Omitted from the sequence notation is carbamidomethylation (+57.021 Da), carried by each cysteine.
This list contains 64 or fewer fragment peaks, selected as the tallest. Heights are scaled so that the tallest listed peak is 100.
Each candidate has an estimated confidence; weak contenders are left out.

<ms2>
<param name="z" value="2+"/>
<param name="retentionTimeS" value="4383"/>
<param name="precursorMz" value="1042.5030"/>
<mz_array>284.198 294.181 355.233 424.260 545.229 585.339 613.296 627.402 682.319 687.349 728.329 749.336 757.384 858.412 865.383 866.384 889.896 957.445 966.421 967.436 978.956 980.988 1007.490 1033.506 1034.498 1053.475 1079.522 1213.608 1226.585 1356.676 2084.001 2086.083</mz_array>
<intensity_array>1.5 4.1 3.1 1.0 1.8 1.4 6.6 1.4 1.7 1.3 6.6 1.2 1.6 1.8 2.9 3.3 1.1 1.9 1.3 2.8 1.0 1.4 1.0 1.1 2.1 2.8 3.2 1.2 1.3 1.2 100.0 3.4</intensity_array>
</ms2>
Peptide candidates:
  AVIASEDATFLTHN[+0.9840]GFDFK, very strong
Mods: deamidation on N14
Chemical formula: C95H138N22O31
Theoretical neutral mass: 2082.9898 Da
Intensity explained: 83%
Protein match: Biosynthetic peptidoglycan transglycosylase (mtgA, A0A1M5TH98)
Location: 100-118
Taxon: Flavobacterium johnsoniae
Precursor neutral mass: 2082.991 Da
Interpreted peaks:
| m/z | ion |
|---|---|
| 284.198 | b(3) |
| 294.181 | y(2) |
| 355.233 | b(4) |
| 424.260 | b(5)-18 |
| 613.296 | y(5) |
| 728.329 | y(6) |
| 757.384 | b(8) |
| 858.412 | b(9) |
| 865.383 | y(7) |
| 957.445 | y(17)(2+) |
| 966.421 | y(8) |
| 1033.506 | precursor-18(2+) |
| 1079.522 | y(9) |
| 1226.585 | y(10) |
| 1356.676 | b(13) |
| 2084.001 | precursor |

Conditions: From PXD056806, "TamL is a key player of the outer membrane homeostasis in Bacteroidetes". The sample analysed here came from Flavobacterium johnsoniae. The sample: medium: CYE medium. Proteolysis was carried out with trypsin. Which instrument? timsTOF Pro.